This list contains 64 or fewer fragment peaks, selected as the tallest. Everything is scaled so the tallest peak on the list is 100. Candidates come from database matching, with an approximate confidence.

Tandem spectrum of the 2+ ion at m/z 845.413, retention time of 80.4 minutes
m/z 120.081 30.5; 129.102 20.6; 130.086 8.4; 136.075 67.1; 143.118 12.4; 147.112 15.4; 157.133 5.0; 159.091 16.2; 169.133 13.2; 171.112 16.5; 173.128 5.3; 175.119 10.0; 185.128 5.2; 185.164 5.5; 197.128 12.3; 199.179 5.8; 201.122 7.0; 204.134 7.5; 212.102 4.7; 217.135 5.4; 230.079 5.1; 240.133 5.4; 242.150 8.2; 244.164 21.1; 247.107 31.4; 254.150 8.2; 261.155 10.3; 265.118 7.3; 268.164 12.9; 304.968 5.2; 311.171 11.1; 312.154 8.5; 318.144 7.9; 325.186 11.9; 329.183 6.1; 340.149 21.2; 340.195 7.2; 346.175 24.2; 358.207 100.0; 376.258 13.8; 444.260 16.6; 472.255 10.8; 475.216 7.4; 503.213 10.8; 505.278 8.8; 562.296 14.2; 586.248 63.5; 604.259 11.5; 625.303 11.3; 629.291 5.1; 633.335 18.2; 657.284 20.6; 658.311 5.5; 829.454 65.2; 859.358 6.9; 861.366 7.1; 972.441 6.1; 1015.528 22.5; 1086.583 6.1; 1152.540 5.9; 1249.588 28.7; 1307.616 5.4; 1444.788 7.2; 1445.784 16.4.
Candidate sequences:
  (pyro)-QEVYTAWPVAGFPGGK, probability 99%
Formula: C81H112N18O22
Explained intensity: 71%
Bond coverage: 12 of 15
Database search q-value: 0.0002
Observed mass: 1688.811 Da
Order taken from the database: Q1-V3, P8-V9
Fragment assignments: 120.081 (F immonium), 129.102 (y1-H2O), 130.086 (y1-NH3), 136.075 (Y immonium), 143.118 (internal VA-CO), 147.112 (y1), 159.091 (W immonium), 169.133 (internal PV-CO), 171.112 (internal VA), 197.128 (internal PV), 204.134 (y2), 212.102 (internal PGG), 247.107 (internal YT-H2O), 261.155 (y3), 265.118 (internal YT), 268.164 (internal PVA), 312.154 (a3), 325.186 (internal PVAG), 340.149 (b3), 340.195 (y4-H2O), 358.207 (y4), 472.255 (internal PVAGF), 475.216 (a4), 503.213 (b4), 505.278 (y5), 562.296 (y6), 586.248 (b5-H2O), 604.259 (b5), 633.335 (y7), 657.284 (b6-H2O), 829.454 (y9), 861.366 (b7), 1015.528 (y10)

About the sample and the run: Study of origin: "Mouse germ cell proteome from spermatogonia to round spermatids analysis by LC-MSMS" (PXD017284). The sample under study is from Mus musculus. enzyme=trypsin. Instrument = Q Exactive HF; fragmentation = HCD.